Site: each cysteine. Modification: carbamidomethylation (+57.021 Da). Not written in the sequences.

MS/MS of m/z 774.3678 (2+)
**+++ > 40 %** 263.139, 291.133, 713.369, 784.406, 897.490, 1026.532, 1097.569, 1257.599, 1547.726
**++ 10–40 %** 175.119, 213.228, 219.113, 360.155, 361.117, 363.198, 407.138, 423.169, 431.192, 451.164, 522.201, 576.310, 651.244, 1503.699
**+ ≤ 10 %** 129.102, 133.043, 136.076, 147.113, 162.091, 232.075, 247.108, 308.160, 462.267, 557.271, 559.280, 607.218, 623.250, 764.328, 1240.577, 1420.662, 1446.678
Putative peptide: (+26)-TYCAEIAHNVSTR
Match confidence: probable, 85%
Other contenders: none in contention
Monoisotopic mass: 1546.7198 Da
Mass error: +0.8 ppm
Explained intensity: 84%
Bond coverage: 11 of 12
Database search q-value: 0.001
Order not shown by the fragments: S11-T12
Fragment matches:
175.119,y1+
363.198,y3+
462.267,y4+
576.310,y5+
713.369,y6+
784.406,y7+
897.490,y8+
1026.532,y9+
1097.569,y10+
1257.599,y11+
1420.662,y12+
291.133,b2+
451.164,b3+
522.201,b4+
651.244,b5+
764.328,b6+
559.280,y5-NH3+
1240.577,y11-NH3+
263.139,a2+
423.169,a3+
623.250,a5+
1547.726,prec+
232.075,internal CA
361.117,internal CAE
133.043,imm(C(cam))
136.076,imm(Y)

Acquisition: In terms of species, the sample is from Nicotiana benthamiana. Experimental condition: material: leaf; extract: streptavidin-enriched biotinylated proteins; treatment: biotin labelling; method: Q Exactive HF, top7; pooled peak list. Proteins were digested with trypsin. Charge deconvolution was applied to those fragments whose charge was readable.